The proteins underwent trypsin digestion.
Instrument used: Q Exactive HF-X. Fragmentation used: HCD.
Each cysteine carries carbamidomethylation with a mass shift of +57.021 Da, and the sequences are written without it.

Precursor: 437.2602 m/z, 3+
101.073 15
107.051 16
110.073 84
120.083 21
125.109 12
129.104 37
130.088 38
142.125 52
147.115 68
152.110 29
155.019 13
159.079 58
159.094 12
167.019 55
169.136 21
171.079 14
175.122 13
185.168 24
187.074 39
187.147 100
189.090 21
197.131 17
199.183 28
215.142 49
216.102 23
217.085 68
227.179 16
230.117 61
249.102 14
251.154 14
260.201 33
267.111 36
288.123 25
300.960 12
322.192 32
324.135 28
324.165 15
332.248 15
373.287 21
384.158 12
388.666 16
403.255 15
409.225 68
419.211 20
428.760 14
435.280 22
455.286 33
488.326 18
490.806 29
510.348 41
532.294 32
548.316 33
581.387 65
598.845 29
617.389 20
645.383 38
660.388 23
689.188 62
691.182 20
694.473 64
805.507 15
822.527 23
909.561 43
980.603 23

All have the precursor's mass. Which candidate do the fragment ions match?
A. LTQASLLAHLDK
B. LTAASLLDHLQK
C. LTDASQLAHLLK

C

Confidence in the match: confident
Peak identities:
- y1, 147.115
- y2, 260.201
- y3, 373.287
- y3^2, 187.147
- y4, 510.348
- y5, 581.387
- y6, 694.473
- y7, 822.527
- y8, 909.561
- y8^2, 455.286
- y9, 980.603
- y9^2, 490.806
- y10^2, 548.316
- y11^2, 598.845
- b2, 215.142
- y1-H2O, 129.104
- y1-NH3, 130.088
- y7-NH3, 805.507
- y7-NH3^2, 403.255
- b2-H2O, 197.131
- internal AS, 159.079
- internal DA, 187.074
- internal TD-CO, 189.090
- internal LL-CO, 199.183
- internal SQ, 216.102
- internal TD, 217.085
- internal LL, 227.179
- internal HL, 251.154
- internal TDA, 288.123
- internal LAH, 322.192
- internal LAHL, 435.280
- imm Q, 101.073
- imm H, 110.073